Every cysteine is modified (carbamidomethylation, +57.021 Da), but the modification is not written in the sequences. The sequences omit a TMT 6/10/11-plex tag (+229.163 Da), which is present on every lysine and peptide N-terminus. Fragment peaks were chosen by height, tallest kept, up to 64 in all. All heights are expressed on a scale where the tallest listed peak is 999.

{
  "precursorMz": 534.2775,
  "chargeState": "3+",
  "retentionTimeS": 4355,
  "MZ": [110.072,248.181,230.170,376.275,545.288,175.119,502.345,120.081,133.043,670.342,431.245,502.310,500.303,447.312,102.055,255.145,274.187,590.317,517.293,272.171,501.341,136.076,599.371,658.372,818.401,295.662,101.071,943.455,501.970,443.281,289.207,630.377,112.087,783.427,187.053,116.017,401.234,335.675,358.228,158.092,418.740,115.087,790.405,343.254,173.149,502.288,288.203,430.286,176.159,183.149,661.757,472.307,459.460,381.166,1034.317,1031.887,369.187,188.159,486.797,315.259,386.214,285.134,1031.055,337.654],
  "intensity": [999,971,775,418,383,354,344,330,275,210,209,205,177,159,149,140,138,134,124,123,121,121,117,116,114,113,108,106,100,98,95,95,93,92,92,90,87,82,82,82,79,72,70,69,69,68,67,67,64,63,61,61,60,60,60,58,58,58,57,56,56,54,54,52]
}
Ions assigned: {"imm Q": 101.071, "imm C(cam)": 133.043, "whole tag": 230.170, "y(1)": 376.275, "b(2)": 443.281, "b(3)": 590.317}
Suggested sequence: NVM[+15.9949]M[+15.9949]IQSCK
Match confidence: 40%
Neutral mass: 1599.811 Da

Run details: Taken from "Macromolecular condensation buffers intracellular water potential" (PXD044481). Species: Mus musculus. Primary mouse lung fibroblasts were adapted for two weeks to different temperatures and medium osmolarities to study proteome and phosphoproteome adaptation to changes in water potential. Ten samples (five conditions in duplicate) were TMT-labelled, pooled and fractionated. Lysis in urea, Lys-C/trypsin digestion, TMT10plex labelling, pooled, basic pH reverse-phase fractionation into 18 fractions, nanoLC-MS/MS on Q Exactive Plus, data-dependent acquisition. Recorded for this sample: material: primary lung fibroblasts; tmt channels: control, hypoosmotic, hyperosmotic, low temperature, high temperature (duplicates) mixed in one run. Protease: trypsin. Fragmentation by HCD.